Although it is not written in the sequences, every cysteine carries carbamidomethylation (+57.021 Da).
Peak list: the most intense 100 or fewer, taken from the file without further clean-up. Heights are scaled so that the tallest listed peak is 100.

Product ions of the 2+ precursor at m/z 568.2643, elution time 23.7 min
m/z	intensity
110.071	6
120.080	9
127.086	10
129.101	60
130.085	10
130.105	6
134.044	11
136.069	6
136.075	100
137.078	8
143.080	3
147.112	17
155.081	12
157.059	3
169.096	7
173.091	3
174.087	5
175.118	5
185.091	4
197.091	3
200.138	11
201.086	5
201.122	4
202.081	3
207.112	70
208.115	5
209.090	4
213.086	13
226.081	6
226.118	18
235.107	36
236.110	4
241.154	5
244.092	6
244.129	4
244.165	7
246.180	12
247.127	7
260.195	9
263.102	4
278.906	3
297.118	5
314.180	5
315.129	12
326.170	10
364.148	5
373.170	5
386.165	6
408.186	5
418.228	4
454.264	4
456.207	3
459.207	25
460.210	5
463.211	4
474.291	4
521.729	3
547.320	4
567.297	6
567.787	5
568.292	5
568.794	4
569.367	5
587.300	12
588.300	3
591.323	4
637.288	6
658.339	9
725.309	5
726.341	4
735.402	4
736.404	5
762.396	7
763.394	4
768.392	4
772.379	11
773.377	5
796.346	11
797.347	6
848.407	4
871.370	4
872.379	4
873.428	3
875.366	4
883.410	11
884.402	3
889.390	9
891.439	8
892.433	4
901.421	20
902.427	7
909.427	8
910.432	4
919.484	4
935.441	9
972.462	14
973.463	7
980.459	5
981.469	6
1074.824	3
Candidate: YAENAKPDLD
Chance of being right: 0.99
Modified residues: none
Formula: C49H74N12O19
Theoretical neutral mass: 1134.5193 Da
Explained intensity: 52%
Protein: 3-methyl-2-oxobutanoate dehydrogenase (2-methylpropanoyl-transferring) (Fjoh_4512, A5FBA2)
Position in protein: 461-470
Species: Flavobacterium johnsoniae
Specificity: one end was not made by the enzyme
Residues whose order the peaks leave open: P7-D8
Explained peaks: 134.044 is y1, 247.127 is y2, 459.207 is y4, 587.300 is y5, 658.339 is y6, 772.379 is y7, 901.421 is y8, 972.462 is y9, 235.107 is b2, 364.148 is b3, 883.410 is y8-H2O, 884.402 is y8-NH3, 872.379 is b8-NH3, 207.112 is a2, 173.091 is internal-AE-CO, 185.091 is internal-PD-CO, 200.138 is internal-AK, 201.086 is internal-AE, 213.086 is internal-PD, 226.081 is internal-EN-H2O, 244.092 is internal-EN, 297.118 is internal-AEN-H2O, 314.180 is internal-NAK, 315.129 is internal-AEN, 326.170 is internal-PDL, 386.165 is internal-AENA, 454.264 is internal-KPDL, 136.075 is imm(Y), 137.078 is imm(Y) isotope, 208.115 is a2 isotope, 236.110 is b2 isotope, 460.210 is y4 isotope, 588.300 is y5 isotope, 773.377 is y7 isotope, 902.427 is y8 isotope, 973.463 is y9 isotope

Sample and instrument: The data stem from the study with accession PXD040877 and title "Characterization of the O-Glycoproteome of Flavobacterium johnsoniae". Sample origin: Flavobacterium johnsoniae UW101. Sample details: strain: UW101; material: soluble fraction; extract: SDS-PAGE gel bands, trypsin digest. For digestion, trypsin was used. Instrument | Orbitrap Fusion Lumos.